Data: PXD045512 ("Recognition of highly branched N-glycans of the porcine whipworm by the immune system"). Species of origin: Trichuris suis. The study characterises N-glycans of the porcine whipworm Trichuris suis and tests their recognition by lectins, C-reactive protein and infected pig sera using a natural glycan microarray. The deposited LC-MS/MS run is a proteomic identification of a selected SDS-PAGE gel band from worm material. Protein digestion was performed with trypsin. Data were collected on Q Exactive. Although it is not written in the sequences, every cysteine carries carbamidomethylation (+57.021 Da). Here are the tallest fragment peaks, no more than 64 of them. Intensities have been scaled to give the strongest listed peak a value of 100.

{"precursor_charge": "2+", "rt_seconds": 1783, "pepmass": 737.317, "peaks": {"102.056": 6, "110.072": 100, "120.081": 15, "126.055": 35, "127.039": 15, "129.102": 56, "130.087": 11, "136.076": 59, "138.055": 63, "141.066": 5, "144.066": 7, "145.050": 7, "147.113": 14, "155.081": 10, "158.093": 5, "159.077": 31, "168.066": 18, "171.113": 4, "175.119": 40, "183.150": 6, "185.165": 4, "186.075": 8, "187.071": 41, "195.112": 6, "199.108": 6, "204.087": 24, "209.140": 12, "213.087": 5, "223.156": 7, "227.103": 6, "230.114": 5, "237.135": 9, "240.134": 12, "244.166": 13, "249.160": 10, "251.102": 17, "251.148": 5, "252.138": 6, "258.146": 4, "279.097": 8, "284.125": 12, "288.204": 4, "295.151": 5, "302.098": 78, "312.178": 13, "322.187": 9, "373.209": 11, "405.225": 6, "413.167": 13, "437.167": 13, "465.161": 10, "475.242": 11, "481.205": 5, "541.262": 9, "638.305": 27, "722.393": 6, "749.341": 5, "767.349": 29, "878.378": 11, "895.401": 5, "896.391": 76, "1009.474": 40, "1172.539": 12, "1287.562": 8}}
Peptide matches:
- DADYIEEYYHR	99%
PTMs: none
Elemental formula: C66H88N16O23
Calculated mass: 1472.6208 Da
Backbone bonds with an ion: 9 of 10
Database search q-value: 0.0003
Measured neutral mass: 1472.619 Da
Assigned peaks:
ion	m/z
E immonium	102.056
H immonium	110.072
Y immonium	136.076
y_1-NH3+	158.093
a_2+	159.077
y_1+	175.119
b_2+	187.071
internal DY-CO	251.102
internal DY	279.097
y_2-NH3+	295.151
b_3+	302.098
y_2+	312.178
a_4+	437.167
b_4+	465.161
y_3+	475.242
y_4+	638.305
y_5-H2O+	749.341
y_5+	767.349
y_6-H2O+	878.378
y_6+	896.391
y_7+	1009.474
y_8+	1172.539
y_9+	1287.562